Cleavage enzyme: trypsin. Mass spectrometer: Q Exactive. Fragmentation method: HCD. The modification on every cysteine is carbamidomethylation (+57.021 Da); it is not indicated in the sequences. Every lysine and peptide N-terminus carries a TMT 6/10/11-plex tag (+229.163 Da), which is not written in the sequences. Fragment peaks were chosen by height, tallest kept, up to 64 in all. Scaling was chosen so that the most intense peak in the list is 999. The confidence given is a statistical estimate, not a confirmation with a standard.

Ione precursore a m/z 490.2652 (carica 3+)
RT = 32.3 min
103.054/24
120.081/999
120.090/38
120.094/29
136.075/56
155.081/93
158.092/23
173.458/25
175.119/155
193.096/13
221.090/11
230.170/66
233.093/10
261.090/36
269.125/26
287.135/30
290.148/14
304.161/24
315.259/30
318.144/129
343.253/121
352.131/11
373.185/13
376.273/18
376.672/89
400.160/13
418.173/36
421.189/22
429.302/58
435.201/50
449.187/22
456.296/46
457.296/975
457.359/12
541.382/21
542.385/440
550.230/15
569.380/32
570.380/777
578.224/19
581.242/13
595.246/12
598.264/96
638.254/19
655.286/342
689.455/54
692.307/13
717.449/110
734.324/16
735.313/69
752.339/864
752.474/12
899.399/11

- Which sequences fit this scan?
  LNLFPGYMER
How sure: near certain, 99%

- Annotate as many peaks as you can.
  120.081 [immonium F] | 136.075 [immonium Y] | 155.081 [int. PG] | 158.092 [y1-NH3] | 175.119 [y1] | 193.096 [int. GY-CO] | 221.090 [int. GY] | 230.170 [tag ion] | 233.093 [int. ME-CO] | 261.090 [int. ME] | 287.135 [y2-NH3] | 304.161 [y2] | 315.259 [a1] | 318.144 [int. PGY] | 343.253 [b1] | 352.131 [int. GYM] | 376.672 [y6++] | 418.173 [y3-NH3] | 429.302 [a2] | 435.201 [y3] | 449.187 [int. PGYM] | 457.296 [b2] | 542.385 [a3] | 570.380 [b3] | 578.224 [int. PGYME] | 581.242 [y4-NH3] | 598.264 [y4] | 638.254 [y5-NH3] | 655.286 [y5] | 689.455 [a4] | 717.449 [b4] | 734.324 [y6-H2O] | 735.313 [y6-NH3] | 752.339 [y6] | 899.399 [y7]

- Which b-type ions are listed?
  b1, b2, b3 and b4.